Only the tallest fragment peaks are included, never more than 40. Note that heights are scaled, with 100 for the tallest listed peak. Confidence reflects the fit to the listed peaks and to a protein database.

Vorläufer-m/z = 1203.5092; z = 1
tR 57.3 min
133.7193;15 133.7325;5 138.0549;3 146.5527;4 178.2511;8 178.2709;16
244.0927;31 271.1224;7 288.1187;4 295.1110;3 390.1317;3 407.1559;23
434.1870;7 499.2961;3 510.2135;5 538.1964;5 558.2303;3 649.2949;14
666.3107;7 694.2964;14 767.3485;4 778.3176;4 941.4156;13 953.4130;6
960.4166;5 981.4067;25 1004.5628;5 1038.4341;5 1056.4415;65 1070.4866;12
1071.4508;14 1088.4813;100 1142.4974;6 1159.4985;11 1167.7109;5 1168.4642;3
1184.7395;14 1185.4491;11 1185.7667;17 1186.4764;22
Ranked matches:
1. DQYMRTGEGF (firm, 99%)
PTMs: none
Monoisotopic mass: 1202.5026 Da
Precursor mass error: -0.6 ppm
Measured neutral mass: 1202.502 Da
Ion assignments: [(510.2135, "y5"), (960.4166, "y8"), (1088.4813, "y9"), (244.0927, "b2"), (407.1559, "b3"), (538.1964, "b4"), (694.2964, "b5"), (981.4067, "b8"), (1038.4341, "b9"), (649.2949, "y6-17"), (1071.4508, "y9-17"), (778.3176, "b6-17"), (953.4130, "a8"), (1186.4764, "parent-17"), (288.1187, "int TGE"), (295.1110, "int YM")]

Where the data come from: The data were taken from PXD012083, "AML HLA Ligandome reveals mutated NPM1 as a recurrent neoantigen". The sample analysed here came from Homo sapiens. Sample conditions: clinical group: acute myeloid leukemia; extract: HLA-bound peptides (immunoprecipitation). The peptides were not produced by a protease digestion step. Tandem mass spectra were obtained by HCD.